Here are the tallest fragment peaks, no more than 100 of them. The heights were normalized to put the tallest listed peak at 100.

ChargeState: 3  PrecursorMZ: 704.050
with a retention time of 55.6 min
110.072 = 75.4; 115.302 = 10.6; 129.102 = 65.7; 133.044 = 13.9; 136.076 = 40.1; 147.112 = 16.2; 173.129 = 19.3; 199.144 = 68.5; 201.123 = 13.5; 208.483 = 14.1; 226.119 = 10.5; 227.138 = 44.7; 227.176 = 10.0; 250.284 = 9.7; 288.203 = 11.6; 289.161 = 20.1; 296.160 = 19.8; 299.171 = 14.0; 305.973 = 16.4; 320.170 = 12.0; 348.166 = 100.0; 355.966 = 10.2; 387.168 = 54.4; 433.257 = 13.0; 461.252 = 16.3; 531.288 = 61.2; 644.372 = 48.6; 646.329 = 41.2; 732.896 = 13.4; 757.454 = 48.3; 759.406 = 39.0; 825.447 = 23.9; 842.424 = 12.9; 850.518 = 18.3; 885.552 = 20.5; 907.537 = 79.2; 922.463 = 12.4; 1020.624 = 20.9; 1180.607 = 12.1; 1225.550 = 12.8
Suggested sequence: [Gln->pyro-Glu]-QVHIGQLYSTDKLIIENR (0.99)
Modifications: cyclisation to pyroglutamate on the N-terminus
Chemical formula: C94H152N26O29
Monoisotopic mass: 2109.1219 Da
Cleavages seen: 10 of 17
Order taken from the database: Q1-H3, G5-Q6, S9-D11, I15-E16, N17-R18
Peaks accounted for: 289.161 (y2+), 531.288 (y4+), 644.372 (y5+), 757.454 (y6+), 885.552 (y7+), 732.896 (y12++), 825.447 (y14++), 348.166 (b3+), 461.252 (b4+), 646.329 (b6+), 759.406 (b7+), 922.463 (b8+), 320.170 (a3+), 433.257 (a4+), 227.176 (int(LI)), 299.171 (int(IGQ)), 110.072 (immonium H), 136.076 (immonium Y)

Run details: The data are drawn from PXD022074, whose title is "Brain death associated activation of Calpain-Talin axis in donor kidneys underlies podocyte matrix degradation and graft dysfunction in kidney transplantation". The specimen is from Homo sapiens. The sample: run type: fraction series; material: kidney cortex biopsy, pooled; fraction: gel slice 23. The protein sample was treated with trypsin for digestion. Source instrument: Q Exactive HF.